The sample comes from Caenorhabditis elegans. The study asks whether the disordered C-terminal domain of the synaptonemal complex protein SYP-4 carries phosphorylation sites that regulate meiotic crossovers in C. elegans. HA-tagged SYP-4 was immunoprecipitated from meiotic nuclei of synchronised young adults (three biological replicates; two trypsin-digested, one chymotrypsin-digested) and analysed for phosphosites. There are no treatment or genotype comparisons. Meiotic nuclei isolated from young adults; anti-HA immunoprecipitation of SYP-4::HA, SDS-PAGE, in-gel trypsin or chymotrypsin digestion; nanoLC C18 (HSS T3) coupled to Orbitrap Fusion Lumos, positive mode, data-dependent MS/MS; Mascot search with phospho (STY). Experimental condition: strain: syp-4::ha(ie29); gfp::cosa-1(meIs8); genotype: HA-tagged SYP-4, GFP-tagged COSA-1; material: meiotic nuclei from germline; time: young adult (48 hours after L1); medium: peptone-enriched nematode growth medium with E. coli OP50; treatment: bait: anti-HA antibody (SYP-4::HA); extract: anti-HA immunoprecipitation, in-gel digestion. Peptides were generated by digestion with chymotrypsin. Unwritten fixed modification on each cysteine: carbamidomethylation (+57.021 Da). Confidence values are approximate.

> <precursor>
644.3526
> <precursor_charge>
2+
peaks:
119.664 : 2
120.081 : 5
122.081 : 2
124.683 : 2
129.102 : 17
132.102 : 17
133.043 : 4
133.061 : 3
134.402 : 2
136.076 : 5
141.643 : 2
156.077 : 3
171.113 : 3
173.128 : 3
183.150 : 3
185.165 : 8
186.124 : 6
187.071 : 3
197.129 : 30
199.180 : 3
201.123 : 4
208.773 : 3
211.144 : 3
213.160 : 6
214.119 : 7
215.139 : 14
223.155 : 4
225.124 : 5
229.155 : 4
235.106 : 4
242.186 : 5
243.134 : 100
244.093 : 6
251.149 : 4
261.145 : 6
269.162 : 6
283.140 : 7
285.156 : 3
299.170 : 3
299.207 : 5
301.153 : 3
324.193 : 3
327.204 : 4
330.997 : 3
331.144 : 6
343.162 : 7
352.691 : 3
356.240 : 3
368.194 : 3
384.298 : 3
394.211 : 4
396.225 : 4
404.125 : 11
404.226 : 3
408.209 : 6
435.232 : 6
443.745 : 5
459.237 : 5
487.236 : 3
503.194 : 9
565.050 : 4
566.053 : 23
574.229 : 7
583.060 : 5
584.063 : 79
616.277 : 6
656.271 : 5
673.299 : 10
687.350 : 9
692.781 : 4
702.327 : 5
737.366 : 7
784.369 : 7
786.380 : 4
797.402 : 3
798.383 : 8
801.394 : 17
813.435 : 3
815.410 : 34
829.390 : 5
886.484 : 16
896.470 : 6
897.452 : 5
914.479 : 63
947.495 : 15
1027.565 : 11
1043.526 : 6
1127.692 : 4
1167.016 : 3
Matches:
1. IKGLCDQVIEL, probability 99%
Share of listed intensity explained: 43% | Bonds covered: 7 of 10 | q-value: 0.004 | Protein match: Nop domain-containing protein (nol-58, O45012) | Protein's organism: Caenorhabditis elegans | Stretches of unproven order: I1-K2, L4-D6
Ions assigned: 243.134 y2-H2O; 914.479 b8; 815.410 b7; 132.102 y1; 886.484 a8; 404.125 int. CDQ; 1027.565 b9; 687.350 b6; 503.194 int. CDQV; 798.383 b7-NH3; 343.162 int. DQV; 408.209 b7^2; 261.145 y2; 331.144 int. GLC; 896.470 b8-H2O; 897.452 b8-NH3; 299.207 b3; 459.237 int. KGLC; 242.186 b2; 133.043 immonium C(cam); 797.402 b7-H2O